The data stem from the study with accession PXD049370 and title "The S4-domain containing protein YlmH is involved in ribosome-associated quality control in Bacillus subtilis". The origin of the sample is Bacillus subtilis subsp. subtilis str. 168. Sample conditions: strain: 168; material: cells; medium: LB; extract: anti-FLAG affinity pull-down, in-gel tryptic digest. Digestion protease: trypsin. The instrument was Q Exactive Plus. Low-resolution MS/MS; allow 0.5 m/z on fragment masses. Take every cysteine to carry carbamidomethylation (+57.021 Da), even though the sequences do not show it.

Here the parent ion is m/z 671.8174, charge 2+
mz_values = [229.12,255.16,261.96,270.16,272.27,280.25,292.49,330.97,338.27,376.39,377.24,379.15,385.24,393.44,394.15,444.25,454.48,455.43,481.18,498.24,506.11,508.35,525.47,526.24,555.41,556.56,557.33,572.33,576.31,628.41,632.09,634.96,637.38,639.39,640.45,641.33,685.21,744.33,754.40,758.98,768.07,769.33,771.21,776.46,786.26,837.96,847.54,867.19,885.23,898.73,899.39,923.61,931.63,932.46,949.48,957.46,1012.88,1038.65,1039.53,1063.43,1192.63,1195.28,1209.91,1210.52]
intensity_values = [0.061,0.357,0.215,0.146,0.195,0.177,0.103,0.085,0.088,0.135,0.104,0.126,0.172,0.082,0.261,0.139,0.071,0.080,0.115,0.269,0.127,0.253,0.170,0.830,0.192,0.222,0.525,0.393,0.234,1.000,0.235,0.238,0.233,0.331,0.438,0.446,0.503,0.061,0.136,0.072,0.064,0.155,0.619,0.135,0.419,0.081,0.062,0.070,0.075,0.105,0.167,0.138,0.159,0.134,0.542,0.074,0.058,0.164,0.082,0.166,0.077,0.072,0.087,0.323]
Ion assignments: 280.25 -> y2; 394.15 -> y3; 557.33 -> y4; 771.21 -> y6; 899.39 -> y7; 330.97 -> b3; 444.25 -> b4; 572.33 -> b5; 685.21 -> b6; 786.26 -> b7; 949.48 -> b8; 1063.43 -> b9; 1210.52 -> b10; 261.96 -> y2-H2O; 754.40 -> y6-NH3; 769.33 -> b7-NH3; 1192.63 -> b10-H2O
Plausible peptides:
1. NTDLQITYNFN [99%]
Elemental formula: C59H87N15O21
Share of listed intensity explained: 36%
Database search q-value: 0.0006
Species: Bacillus subtilis
Neutral mass: 1341.620 Da
Residues whose order the peaks leave open: N1-D3